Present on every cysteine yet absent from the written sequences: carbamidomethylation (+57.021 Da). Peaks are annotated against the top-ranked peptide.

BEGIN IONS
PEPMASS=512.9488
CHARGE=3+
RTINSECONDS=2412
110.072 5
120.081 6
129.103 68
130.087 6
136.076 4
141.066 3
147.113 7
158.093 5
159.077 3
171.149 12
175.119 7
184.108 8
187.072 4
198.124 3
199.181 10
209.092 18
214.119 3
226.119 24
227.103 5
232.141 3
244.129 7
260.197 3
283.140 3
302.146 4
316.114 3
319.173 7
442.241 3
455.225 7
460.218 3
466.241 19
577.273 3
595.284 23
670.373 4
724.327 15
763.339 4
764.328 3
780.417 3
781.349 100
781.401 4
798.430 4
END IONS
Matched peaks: 147.113 y1 +K, 260.197 y2 +L, 129.103 y1-H2O, 130.087 y1-NH3, 171.149 a2, 136.076 imm(Y)
Candidates:
* VVGTAGSDEKVAYLK [60%]
* something else [40%]
Measured neutral mass: 1535.825 Da

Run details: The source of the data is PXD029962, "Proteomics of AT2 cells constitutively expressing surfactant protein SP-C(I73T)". The analysed material came from Mus musculus. Recorded for this sample: strain: C57BL/6J; material: isolated lung alveolar type 2 cells; genotype: wild type (WT/CreERT). Proteolysis was carried out with trypsin. Spectra were acquired by HCD fragmentation; the instrument was Q Exactive HF.